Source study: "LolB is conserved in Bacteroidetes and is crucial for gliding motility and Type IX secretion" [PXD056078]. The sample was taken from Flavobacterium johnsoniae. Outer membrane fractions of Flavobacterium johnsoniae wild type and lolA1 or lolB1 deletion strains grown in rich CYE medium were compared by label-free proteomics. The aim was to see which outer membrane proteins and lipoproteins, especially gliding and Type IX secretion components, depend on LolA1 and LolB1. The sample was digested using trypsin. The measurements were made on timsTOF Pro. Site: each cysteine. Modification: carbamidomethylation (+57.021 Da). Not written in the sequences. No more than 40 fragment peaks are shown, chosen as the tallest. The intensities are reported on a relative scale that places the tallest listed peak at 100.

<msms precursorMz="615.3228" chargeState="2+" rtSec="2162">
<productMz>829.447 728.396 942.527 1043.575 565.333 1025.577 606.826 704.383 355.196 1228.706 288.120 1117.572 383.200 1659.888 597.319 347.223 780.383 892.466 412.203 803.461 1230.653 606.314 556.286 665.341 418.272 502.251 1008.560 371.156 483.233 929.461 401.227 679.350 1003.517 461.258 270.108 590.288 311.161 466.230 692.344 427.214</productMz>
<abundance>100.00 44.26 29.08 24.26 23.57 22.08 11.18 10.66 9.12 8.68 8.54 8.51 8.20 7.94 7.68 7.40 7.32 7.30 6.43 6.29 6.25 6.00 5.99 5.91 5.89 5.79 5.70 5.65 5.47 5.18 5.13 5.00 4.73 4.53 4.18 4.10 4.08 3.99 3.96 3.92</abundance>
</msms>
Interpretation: GETLTYFATVK
Chance of being right: 0.99
Could also be: none found
Error: -2.4 ppm | Bonds covered: 7 of 10 | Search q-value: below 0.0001 | Observed mass: 1228.631 Da | Residues the ladder does not order: G1-E2, T9-K11
Labelled peaks: 270.11 -> b3-H2O; 288.12 -> b3; 347.22 -> y3; 418.27 -> y4; 502.25 -> b5; 565.33 -> y5; 606.31 -> precursor-H2O++; 728.40 -> y6; 829.45 -> y7; 942.53 -> y8; 1025.58 -> y9-H2O; 1043.58 -> y9